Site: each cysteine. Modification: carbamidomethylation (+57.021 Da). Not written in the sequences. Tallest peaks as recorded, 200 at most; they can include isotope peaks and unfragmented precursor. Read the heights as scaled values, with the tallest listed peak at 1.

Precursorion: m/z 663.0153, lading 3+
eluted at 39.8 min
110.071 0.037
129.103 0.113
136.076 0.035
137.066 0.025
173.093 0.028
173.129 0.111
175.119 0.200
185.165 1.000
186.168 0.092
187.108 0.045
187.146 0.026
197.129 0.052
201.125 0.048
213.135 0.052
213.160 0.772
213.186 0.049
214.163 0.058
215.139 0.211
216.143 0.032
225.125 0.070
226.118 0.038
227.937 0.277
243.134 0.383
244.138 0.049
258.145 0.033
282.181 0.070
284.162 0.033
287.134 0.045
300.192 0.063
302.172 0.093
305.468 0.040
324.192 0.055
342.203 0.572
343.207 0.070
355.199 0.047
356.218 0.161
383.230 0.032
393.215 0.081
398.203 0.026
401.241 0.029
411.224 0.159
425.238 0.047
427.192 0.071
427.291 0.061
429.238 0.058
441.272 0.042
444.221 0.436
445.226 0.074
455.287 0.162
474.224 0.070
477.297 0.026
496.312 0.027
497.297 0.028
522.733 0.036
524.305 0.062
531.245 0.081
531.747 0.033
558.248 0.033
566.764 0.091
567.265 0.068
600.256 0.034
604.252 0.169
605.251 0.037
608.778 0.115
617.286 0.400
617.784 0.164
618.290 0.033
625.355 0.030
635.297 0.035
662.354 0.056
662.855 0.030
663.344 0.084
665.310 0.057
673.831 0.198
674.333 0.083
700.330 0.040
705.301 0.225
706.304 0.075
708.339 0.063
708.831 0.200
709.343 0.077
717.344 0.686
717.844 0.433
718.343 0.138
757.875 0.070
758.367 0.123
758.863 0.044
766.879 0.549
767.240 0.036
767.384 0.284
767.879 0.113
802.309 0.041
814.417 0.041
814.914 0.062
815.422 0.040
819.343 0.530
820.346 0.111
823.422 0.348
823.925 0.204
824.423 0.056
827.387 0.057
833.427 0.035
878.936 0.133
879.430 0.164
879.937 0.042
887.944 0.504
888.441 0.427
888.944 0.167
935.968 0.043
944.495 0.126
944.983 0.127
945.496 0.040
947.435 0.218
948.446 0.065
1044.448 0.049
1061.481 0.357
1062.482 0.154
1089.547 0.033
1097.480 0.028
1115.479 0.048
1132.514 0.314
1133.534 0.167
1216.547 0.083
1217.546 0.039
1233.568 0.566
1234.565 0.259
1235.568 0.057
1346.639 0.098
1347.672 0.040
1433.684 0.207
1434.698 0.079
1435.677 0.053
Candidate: VLELVSITANKNTCPGDR (prob. 0.99)
Formula: C83H143N25O29S; Bonds covered: 14 of 17; Observed mass: 1986.024 Da
Ion assignments: 137.066 y(2)-NH3^2; 173.093 internal TA; 173.129 internal SI-CO; 175.119 y(1); 185.165 a(2); 186.168 a(2) iso1; 187.108 internal VS; 187.146 internal IT-CO; 197.129 internal IT-H2O; 201.125 internal SI; 213.160 b(2); 214.163 b(2) iso1; 215.139 internal IT; 216.143 internal IT iso1; 225.125 internal LE-H2O; 243.134 internal LE; 244.138 internal LE iso1; 282.181 internal LVS-H2O; 284.162 internal SIT-H2O; 287.134 internal TAN; 300.192 internal LVS; 302.172 internal SIT; 324.192 b(3)-H2O; 342.203 b(3); 343.207 b(3) iso1; 356.218 internal LEL; 401.241 internal VSIT; 427.192 y(4)-NH3; 427.291 a(4); 429.238 internal ELVS; 444.221 y(4); 445.226 y(4) iso1; 455.287 b(4); 474.224 y(8)^2; 522.733 y(9)-NH3^2; 531.245 y(9)^2; 531.747 y(9)^2 iso1; 558.248 y(10)-NH3^2; 566.764 y(10)^2; 567.265 y(10)^2 iso1; 604.252 y(5); 605.251 y(5) iso1; 608.778 y(11)-NH3^2; 617.286 y(11)^2; 617.784 y(11)^2 iso1; 618.290 y(11)^2 iso2; 665.310 y(12)-NH3^2; 673.831 y(12)^2; 674.333 y(12)^2 iso1; 705.301 y(6); 706.304 y(6) iso1; 708.339 y(13)-H2O^2; 708.831 y(13)-NH3^2; 717.344 y(13)^2; 717.844 y(13)^2 iso1; 718.343 y(13)^2 iso2; 757.875 y(14)-H2O^2; 758.367 y(14)-NH3^2; 758.863 y(14)-NH3^2 iso1; 766.879 y(14)^2; 767.384 y(14)^2 iso1; 767.879 y(14)^2 iso2; 802.309 y(7)-NH3; 814.417 y(15)-H2O^2; 814.914 y(15)-NH3^2; 815.422 y(15)-NH3^2 iso1; 819.343 y(7); 820.346 y(7) iso1; 823.422 y(15)^2; 823.925 y(15)^2 iso1; 824.423 y(15)^2 iso2; 878.936 y(16)-H2O^2; 879.430 y(16)-NH3^2; 879.937 y(16)-NH3^2 iso1; 887.944 y(16)^2; 888.441 y(16)^2 iso1; 888.944 y(16)^2 iso2; 935.968 y(17)-NH3^2; 947.435 y(8); 948.446 y(8) iso1; 1044.448 y(9)-NH3; 1061.481 y(9); 1062.482 y(9) iso1; 1132.514 y(10); 1216.547 y(11)-NH3; 1217.546 y(11)-NH3 iso1; 1233.568 y(11); 1234.565 y(11) iso1; 1235.568 y(11) iso2; 1346.639 y(12); 1433.684 y(13); 1434.698 y(13) iso1

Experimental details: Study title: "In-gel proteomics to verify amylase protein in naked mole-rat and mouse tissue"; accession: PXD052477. The study's record names Mus musculus and Heterocephalus glaber. Sample conditions: extract: in-gel tryptic digest. Proteins were proteolysed with trypsin. Instrument = Orbitrap Exploris 480; fragmentation = HCD.